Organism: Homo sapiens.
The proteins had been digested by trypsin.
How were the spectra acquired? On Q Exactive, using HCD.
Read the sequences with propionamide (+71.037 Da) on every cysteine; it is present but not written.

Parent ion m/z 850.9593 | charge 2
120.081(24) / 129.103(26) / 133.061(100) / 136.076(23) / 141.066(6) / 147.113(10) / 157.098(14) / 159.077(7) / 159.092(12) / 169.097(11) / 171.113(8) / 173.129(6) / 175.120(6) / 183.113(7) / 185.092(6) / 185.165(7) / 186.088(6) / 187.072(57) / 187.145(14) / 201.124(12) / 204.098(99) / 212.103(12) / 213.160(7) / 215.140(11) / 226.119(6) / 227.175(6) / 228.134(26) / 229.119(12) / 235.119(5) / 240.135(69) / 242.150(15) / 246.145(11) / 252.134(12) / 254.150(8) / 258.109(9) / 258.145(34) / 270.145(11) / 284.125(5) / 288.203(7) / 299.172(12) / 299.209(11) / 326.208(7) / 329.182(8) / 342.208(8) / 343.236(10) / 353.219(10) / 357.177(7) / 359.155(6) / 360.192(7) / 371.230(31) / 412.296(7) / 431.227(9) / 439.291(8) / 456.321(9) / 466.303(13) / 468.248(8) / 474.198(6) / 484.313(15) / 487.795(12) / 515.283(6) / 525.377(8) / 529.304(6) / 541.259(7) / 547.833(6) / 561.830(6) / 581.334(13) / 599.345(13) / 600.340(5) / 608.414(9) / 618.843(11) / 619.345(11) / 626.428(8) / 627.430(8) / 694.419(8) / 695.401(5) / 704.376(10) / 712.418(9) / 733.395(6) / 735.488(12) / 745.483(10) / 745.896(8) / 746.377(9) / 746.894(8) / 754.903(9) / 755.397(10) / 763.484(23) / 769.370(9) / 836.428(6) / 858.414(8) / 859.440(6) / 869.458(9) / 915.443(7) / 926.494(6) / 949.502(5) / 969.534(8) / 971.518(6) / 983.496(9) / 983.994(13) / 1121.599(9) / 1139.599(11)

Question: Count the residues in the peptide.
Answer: It has 17 residues.

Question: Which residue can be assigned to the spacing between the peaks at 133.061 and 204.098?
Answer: The gap is 71.037, which matches alanine (A), residue mass 71.037.

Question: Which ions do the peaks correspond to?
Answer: 133.06 y1 +N, 204.10 y2 +A, 360.19 y4 +GV, 431.23 y5 +A, 159.08 b2 +GT, 258.15 b3 +V, 371.23 b4 +L, 484.31 b5 +L, 599.35 b6 +D, 712.42 b7 +L, 969.53 b9 +QE, 186.09 y2-H2O, 187.07 y2-NH3, 141.07 b2-H2O, 240.14 b3-H2O, 353.22 b4-H2O, 466.30 b5-H2O, 581.33 b6-H2O, 694.42 b7-H2O, 1139.60 b11-H2O, 343.24 a4, 456.32 a5, 129.10 internal-GV-CO, 157.10 internal-GV, 171.11 internal-VA, 173.13 internal-TV-CO, 183.11 internal-TV-H2O, 185.17 internal-VL-CO, 201.12 internal-TV, 213.16 internal-VL, 227.18 internal-LL, 228.13 internal-AGV, 229.12 internal-LD, 242.15 internal-LQ, 258.11 internal-QE, 299.17 internal-AGVA, 329.18 internal-SLAG, 357.18 internal-DLQ, 359.16 internal-QET

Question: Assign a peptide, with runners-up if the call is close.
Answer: {"GTVLLDLQETSLAGVAN": "secure"}

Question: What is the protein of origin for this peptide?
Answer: Band 3 anion transport protein (SLC4A1, P02730), residues 117 to 133.

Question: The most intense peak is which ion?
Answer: The ion y1 gives the peak at m/z 133.061; it corresponds to the last residue (N), charge 1+.

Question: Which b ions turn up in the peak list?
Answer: b2, b3, b4, b5, b6, b7 and b9.